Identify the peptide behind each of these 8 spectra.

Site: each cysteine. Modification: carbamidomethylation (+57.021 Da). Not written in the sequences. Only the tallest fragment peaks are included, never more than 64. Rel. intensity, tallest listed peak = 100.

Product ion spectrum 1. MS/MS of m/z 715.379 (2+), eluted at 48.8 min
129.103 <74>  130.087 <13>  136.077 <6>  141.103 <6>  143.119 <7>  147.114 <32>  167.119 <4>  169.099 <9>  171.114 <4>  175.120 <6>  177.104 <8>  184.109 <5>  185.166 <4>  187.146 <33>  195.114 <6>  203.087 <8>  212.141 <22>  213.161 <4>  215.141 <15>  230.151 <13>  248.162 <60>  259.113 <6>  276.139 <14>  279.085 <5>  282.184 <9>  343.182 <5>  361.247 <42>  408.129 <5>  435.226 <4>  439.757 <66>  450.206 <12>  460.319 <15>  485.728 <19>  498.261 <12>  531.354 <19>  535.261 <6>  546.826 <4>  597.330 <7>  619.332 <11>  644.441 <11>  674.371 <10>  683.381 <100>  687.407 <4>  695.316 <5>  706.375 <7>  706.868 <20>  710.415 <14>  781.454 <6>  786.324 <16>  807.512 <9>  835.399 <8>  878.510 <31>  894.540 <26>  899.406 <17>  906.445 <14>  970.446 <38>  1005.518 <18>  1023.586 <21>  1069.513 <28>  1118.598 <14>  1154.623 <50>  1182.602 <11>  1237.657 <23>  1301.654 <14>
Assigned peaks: {"683.381": "precursor-CH4SO 2+", "129.103": "y1-H2O", "248.162": "y2", "1154.623": "y10", "361.247": "y3", "970.446": "b8", "187.146": "internal LT-CO", "147.114": "y1", "1069.513": "b9", "894.540": "y8", "1237.657": "y11-CH4SO", "212.141": "b2-CH4SO", "1023.586": "y9", "706.868": "precursor-NH3 2+", "531.354": "y5", "485.728": "b8 2+", "1005.518": "b9-CH4SO", "899.406": "b7", "786.324": "b6", "215.141": "internal LT", "460.319": "y4", "1301.654": "y11", "1118.598": "b10-CH4SO", "276.139": "b2", "906.445": "b8-CH4SO", "130.087": "y1-NH3", "230.151": "y2-H2O", "450.206": "b7 2+", "1182.602": "b10", "644.441": "y6", "807.512": "y7", "706.375": "precursor-H2O 2+", "143.119": "internal AV-CO", "136.077": "immonium Y", "535.261": "b9 2+", "259.113": "b2-NH3", "279.085": "internal M(+15.99)M", "408.129": "internal M(+15.99)ME", "343.182": "b3-CH4SO", "213.161": "internal VL", "171.114": "internal AV", "435.226": "internal SYIA", "185.166": "internal VL-CO"}
Putative peptide: KM(+15.99)MESYIAVLTK, 99%
PTMs: oxidation on M2; Explained intensity: 78%; Bonds covered: 11 of 11

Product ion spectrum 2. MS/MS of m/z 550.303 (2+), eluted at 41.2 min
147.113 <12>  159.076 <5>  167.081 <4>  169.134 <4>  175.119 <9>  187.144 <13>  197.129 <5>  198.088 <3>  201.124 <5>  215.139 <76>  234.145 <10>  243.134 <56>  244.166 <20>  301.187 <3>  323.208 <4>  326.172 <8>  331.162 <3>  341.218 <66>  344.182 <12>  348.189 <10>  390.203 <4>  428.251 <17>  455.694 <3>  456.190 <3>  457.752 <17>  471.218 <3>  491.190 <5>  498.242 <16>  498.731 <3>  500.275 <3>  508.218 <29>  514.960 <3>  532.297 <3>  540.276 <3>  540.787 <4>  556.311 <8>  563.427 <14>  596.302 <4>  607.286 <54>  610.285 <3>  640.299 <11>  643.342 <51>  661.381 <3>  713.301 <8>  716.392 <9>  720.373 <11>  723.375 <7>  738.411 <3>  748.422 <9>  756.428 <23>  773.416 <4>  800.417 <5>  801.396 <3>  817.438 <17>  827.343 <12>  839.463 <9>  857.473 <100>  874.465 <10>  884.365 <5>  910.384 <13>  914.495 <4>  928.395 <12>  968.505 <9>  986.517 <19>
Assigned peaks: {"857.473": "y8", "215.139": "a2", "341.218": "y3", "243.134": "b2", "643.342": "y6", "756.428": "y7", "244.166": "y2", "986.517": "y9", "428.251": "y4", "147.113": "y1", "344.182": "b3", "839.463": "y8-H2O", "968.505": "y9-H2O", "556.311": "y5", "326.172": "b3-H2O", "201.124": "internal LS", "323.208": "y3-H2O", "738.411": "y7-H2O"}
Putative peptide: LETLSQSPPK, 99%
PTMs: none; Explained intensity: 56%; Bonds covered: 9 of 9

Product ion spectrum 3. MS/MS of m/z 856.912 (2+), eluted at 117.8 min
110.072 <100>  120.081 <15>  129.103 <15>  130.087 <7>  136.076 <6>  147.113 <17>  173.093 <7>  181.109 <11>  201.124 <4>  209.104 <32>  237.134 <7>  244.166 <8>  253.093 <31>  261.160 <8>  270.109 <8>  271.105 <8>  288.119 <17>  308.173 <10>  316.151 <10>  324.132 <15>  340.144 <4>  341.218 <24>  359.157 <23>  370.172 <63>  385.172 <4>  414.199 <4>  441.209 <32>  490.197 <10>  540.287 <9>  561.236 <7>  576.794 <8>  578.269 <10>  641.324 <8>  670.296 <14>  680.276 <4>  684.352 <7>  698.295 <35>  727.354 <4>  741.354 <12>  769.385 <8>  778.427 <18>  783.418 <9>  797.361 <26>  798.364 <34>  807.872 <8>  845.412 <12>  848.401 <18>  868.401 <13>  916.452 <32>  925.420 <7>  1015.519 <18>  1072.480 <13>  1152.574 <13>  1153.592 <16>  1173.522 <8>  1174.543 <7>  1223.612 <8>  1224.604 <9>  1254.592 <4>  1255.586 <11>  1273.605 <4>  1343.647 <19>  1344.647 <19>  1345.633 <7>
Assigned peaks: {"110.072": "immonium H", "370.172": "y3", "698.295": "b7", "798.364": "b16 2+", "916.452": "y9", "209.104": "internal AH", "441.209": "y4", "253.093": "internal HD", "797.361": "b8", "359.157": "b4", "1344.647": "b14 isotope", "1343.647": "b14", "1015.519": "y10", "848.401": "precursor-NH3 2+", "288.119": "b3", "324.132": "internal AHD", "120.081": "immonium F", "670.296": "a7", "1072.480": "b11", "868.401": "b9", "1152.574": "y11", "845.412": "y8", "181.109": "internal AH-CO", "490.197": "b5", "308.173": "internal AHV", "578.269": "b12-H2O 2+", "540.287": "y5", "576.794": "y11 2+", "270.109": "b3-H2O", "1223.612": "y12", "1173.522": "b12", "641.324": "y6", "237.134": "internal HV", "561.236": "b6", "173.093": "b2", "925.420": "b10", "414.199": "y8-H2O 2+", "1254.592": "b13-H2O", "201.124": "internal TV", "680.276": "b7-H2O", "340.144": "internal MAH"}
Putative peptide: ATDAMAHVAGFTVAHDV, 99%
PTMs: none; Explained intensity: 76%; Bonds covered: 14 of 16

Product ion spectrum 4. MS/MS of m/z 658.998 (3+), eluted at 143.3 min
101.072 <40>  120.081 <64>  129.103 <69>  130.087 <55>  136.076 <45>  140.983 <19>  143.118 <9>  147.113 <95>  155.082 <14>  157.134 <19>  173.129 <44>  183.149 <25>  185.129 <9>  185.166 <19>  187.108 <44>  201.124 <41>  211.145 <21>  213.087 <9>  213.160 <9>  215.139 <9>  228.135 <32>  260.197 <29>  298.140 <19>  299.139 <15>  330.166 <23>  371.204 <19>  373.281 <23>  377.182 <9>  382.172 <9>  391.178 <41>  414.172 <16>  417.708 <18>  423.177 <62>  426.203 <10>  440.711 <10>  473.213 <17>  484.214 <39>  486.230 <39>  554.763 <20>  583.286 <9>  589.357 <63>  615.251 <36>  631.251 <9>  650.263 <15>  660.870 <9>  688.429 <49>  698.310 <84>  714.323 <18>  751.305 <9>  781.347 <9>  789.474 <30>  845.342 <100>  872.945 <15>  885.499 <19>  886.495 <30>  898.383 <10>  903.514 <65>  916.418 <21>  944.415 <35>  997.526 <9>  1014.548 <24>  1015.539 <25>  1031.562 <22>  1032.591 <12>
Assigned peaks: {"845.342": "b7", "147.113": "y1", "698.310": "b6", "129.103": "y1-H2O", "903.514": "y8", "589.357": "y5", "423.177": "b7 2+", "130.087": "y1-NH3", "688.429": "y6", "187.108": "a2", "173.129": "internal TV-CO", "201.124": "internal TV", "101.072": "immonium Q", "484.214": "internal RDPD", "486.230": "b4", "944.415": "b8", "228.135": "internal VQ", "789.474": "y7", "886.495": "y8-NH3", "260.197": "y2", "1014.548": "y9-NH3", "330.166": "internal SEL", "373.281": "y3", "916.418": "a8", "371.204": "b3", "885.499": "y8-H2O", "414.172": "b7-H2O 2+", "781.347": "b7-CH4SO", "583.286": "b5", "213.087": "internal DP"}
Putative peptide: DVRDPDM(+15.99)VQNTVSELIK, 99%
PTMs: oxidation on M7; Explained intensity: 66%; Bonds covered: 13 of 16

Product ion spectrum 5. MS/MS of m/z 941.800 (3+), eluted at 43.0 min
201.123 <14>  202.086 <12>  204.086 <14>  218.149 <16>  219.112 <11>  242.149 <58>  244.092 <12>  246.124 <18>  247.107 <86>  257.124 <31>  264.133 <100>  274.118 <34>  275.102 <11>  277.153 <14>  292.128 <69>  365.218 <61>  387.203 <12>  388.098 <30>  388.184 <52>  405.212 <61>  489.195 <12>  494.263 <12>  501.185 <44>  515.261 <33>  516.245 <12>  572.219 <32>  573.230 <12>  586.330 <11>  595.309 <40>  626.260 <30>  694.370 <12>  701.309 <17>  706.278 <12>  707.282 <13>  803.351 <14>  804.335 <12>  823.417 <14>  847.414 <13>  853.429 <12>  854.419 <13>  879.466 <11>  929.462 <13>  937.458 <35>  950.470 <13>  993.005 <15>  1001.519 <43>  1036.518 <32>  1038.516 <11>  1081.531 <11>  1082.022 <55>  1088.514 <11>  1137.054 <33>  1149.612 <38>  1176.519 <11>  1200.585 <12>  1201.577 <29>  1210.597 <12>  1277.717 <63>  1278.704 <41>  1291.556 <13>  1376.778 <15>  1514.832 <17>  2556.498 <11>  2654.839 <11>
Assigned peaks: {"264.133": "a2", "292.128": "b2", "1277.717": "y11", "365.218": "y3", "405.212": "b3", "242.149": "internal LQ", "388.184": "b3-NH3", "1001.519": "y17 2+", "595.309": "y5", "1149.612": "y10", "937.458": "y8", "274.118": "b2-H2O", "1137.054": "y19-NH3 2+", "515.261": "b4-H2O", "1036.518": "y9", "257.124": "internal QQ", "626.260": "internal PFEDH", "218.149": "y2", "993.005": "y17-NH3 2+", "1376.778": "y12", "823.417": "y7", "201.123": "y2-NH3", "803.351": "b6-H2O", "277.153": "internal YL", "1291.556": "b10-H2O", "694.370": "y6", "244.092": "internal NE", "387.203": "b3-H2O", "494.263": "y4", "489.195": "internal PFED", "804.335": "b6-NH3", "516.245": "b4-NH3", "1200.585": "y20-H2O 2+", "1176.519": "b9-H2O", "275.102": "b2-NH3", "219.112": "internal FA", "879.466": "y15 2+", "1081.531": "y18 2+"}
Putative peptide: QYLQQCPFEDHVKLVNEVTEFAK as its M+1 isotope, 90%
PTMs: only the fixed ones; Explained intensity: 66%; Bonds covered: 16 of 22

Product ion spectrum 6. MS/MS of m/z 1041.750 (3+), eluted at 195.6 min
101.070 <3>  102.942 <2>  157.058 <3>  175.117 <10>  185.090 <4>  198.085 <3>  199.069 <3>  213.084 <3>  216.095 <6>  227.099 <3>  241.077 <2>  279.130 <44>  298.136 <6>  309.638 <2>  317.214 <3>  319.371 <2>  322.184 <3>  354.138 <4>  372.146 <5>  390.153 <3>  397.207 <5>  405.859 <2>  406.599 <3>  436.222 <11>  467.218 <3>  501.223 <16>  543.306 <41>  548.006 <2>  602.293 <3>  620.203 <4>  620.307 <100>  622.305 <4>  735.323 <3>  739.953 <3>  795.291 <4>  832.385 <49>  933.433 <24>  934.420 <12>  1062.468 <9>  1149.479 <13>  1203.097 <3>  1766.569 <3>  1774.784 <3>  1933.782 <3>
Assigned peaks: {"620.307": "y6", "832.385": "y8", "933.433": "y9", "436.222": "y4", "175.117": "y1", "1062.468": "y10", "216.095": "b2", "372.146": "b4-H2O", "185.090": "internal SP", "467.218": "y9 2+", "199.069": "b2-NH3", "213.084": "internal PD", "602.293": "y6-H2O", "101.070": "a1", "390.153": "b4", "198.085": "b2-H2O", "322.184": "y2"}
Putative peptide: QSSSPGGGGGGGGGEEEDSQQESETPDPSGGFR, 90%
PTMs: none; Explained intensity: 55%; Bonds covered: 9 of 32

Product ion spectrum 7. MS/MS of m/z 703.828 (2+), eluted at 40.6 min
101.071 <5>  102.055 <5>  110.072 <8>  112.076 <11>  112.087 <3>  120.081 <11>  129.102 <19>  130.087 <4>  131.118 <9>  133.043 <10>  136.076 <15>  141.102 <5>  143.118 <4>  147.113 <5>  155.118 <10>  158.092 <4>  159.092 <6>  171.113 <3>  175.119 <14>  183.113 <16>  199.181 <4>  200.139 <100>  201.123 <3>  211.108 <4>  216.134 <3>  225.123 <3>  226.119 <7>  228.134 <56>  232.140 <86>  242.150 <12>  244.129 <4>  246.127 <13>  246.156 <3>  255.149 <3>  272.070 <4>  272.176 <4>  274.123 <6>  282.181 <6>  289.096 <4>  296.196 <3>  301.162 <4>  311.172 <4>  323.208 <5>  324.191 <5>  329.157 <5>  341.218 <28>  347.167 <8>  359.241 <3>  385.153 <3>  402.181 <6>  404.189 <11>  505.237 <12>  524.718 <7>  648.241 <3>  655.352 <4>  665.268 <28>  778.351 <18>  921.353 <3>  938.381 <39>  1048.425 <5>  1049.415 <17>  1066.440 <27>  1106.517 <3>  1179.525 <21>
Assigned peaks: {"200.139": "a2", "232.140": "y2", "228.134": "b2", "938.381": "y8", "665.268": "y6", "341.218": "b3", "1066.440": "y9", "1179.525": "y10", "778.351": "y7", "1049.415": "y9-NH3", "175.119": "y1", "246.127": "internal CI-CO", "242.150": "internal LQ", "505.237": "y5", "404.189": "y4", "133.043": "immonium C(cam)", "347.167": "y3", "524.718": "y9-H2O 2+", "402.181": "internal LQC", "274.123": "internal CI", "101.071": "immonium Q", "329.157": "y3-H2O", "1048.425": "y9-H2O", "323.208": "b3-H2O", "324.191": "b3-NH3", "211.108": "b2-NH3", "158.092": "y1-NH3", "289.096": "internal QC", "112.087": "immonium R-NH3", "648.241": "y6-NH3", "921.353": "y8-NH3"}
Putative peptide: NLLQCICTGN(+0.98)GR, 99%
PTMs: deamidation on N10; Explained intensity: 74%; Bonds covered: 10 of 11

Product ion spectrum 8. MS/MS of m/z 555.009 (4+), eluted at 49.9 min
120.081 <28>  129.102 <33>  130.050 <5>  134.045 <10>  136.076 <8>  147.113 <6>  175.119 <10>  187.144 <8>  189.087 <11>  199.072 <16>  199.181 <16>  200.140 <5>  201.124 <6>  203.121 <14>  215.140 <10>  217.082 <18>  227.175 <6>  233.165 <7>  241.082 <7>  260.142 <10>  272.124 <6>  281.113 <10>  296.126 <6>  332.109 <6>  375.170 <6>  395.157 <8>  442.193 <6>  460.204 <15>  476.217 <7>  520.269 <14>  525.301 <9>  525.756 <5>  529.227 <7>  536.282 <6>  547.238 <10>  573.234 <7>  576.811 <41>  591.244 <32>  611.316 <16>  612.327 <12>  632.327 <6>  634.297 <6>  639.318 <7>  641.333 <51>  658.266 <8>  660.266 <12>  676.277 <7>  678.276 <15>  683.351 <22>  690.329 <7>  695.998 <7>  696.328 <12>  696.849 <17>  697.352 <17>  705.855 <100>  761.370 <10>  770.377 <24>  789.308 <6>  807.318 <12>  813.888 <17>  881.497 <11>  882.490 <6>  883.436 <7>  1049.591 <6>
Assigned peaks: {"705.855": "y11 2+", "641.333": "y10 2+", "576.811": "y9 2+", "591.244": "b5", "120.081": "immonium F", "770.377": "y12 2+", "683.351": "y5", "217.082": "internal DT", "697.352": "y11-H2O 2+ isotope", "813.888": "y13 2+", "696.849": "y11-H2O 2+", "199.072": "internal DT-H2O", "460.204": "internal KDTD", "678.276": "b6", "520.269": "y8 2+", "660.266": "b6-H2O", "807.318": "b7", "696.328": "y17 3+ isotope", "189.087": "internal DT-CO", "260.142": "b2", "761.370": "y12-H2O 2+", "281.113": "y2", "134.045": "y1", "395.157": "b7-H2O 2+", "476.217": "b4", "573.234": "b5-H2O", "695.998": "y17 3+", "883.436": "y7", "375.170": "b3", "332.109": "internal DTD", "296.126": "b5 2+", "632.327": "y10-H2O 2+", "536.282": "y4", "789.308": "b7-H2O"}
Putative peptide: MKDTDSEEEIREAFRVFD, 99%
PTMs: none; Explained intensity: 68%; Bonds covered: 15 of 17

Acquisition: Sampled organism(s): Homo sapiens. Peptides were fragmented with HCD.